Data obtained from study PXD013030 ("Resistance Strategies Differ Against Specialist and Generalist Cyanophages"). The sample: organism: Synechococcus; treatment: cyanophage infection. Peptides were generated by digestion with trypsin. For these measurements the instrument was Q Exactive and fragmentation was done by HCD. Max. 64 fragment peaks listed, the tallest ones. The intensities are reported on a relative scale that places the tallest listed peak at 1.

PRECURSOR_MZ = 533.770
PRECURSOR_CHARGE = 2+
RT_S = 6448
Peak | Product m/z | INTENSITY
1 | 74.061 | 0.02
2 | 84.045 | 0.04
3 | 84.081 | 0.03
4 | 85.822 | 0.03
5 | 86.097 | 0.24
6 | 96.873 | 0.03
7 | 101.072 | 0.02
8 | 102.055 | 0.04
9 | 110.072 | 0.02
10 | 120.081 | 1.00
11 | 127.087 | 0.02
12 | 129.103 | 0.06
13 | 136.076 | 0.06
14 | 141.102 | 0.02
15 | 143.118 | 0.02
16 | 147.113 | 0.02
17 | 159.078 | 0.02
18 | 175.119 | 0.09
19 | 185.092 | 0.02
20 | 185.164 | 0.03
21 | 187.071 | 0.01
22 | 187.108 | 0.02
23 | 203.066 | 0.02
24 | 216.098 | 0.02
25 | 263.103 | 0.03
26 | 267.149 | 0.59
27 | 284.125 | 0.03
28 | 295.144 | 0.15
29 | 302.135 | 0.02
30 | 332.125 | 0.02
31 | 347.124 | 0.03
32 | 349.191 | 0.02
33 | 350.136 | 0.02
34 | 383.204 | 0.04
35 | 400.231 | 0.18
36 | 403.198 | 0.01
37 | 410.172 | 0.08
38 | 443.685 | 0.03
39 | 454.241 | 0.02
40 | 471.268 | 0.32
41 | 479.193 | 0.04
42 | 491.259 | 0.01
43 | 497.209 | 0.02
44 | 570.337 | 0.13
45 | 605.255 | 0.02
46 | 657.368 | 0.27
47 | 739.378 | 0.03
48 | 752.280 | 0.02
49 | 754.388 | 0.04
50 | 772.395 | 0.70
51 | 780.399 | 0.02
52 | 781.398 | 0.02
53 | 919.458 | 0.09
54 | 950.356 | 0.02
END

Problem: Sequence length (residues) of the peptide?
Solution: A total of 9 residues.

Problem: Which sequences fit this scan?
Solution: FFN(deam)SVAPQR
How sure: secure

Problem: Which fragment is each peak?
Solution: 84.045 Q-NH3 immonium, 101.072 Q immonium, 120.081 F immonium, 175.119 y1, 187.108 SV internal, 203.066 N(deam)S internal, 263.103 FN(deam) internal, 267.149 a2, 284.125 N(deam)SV-H2O internal, 295.144 b2, 302.135 N(deam)SV internal, 332.125 FN(deam)S-H2O internal, 350.136 FN(deam)S internal, 383.204 y3-NH3, 400.231 y3, 410.172 b3, 454.241 y4-NH3, 471.268 y4, 479.193 b4-H2O, 497.209 b4, 570.337 y5, 657.368 y6, 754.388 y7-H2O, 772.395 y7, 919.458 y8